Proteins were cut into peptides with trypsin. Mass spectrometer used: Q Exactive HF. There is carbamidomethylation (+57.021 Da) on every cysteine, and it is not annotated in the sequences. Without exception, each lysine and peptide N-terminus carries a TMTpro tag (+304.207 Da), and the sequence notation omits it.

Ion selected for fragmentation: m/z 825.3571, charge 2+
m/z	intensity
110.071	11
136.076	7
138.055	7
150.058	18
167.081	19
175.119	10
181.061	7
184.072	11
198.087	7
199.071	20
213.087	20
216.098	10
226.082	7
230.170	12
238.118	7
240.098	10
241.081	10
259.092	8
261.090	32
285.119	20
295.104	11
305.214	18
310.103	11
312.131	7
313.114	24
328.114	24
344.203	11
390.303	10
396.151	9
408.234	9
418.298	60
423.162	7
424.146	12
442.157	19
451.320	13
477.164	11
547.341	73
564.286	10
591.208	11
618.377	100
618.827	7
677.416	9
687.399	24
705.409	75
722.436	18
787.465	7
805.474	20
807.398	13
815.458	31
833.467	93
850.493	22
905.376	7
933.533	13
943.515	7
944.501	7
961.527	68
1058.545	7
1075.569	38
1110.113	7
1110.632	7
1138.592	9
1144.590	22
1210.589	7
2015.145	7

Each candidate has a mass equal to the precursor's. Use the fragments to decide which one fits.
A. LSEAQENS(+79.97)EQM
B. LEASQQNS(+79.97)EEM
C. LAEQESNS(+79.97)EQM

B, i.e. LEASQQNS(+79.97)EEM. Match counts for b and y ions: 4 for A, 8 for B and 3 for C.

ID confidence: high
Peak labels:
- y1, 150.06
- int. SQ-H2O, 198.09
- int. SQ, 216.10
- int. EE-H2O, 241.08
- int. EE, 259.09
- y2-H2O, 261.09
- intact tag, 305.21
- a1, 390.30
- b1, 418.30
- y4-H3PO4, 477.16
- b2, 547.34
- y5-H3PO4, 591.21
- b3, 618.38
- a4, 677.42
- b4-H2O, 687.40
- b4, 705.41
- a5, 805.47
- b5-H2O, 815.46
- b5, 833.47
- a6, 933.53
- b6-H2O, 943.52
- b6-NH3, 944.50
- b6, 961.53
- b7-NH3, 1058.55
- b7, 1075.57
- b8-H3PO4, 1144.59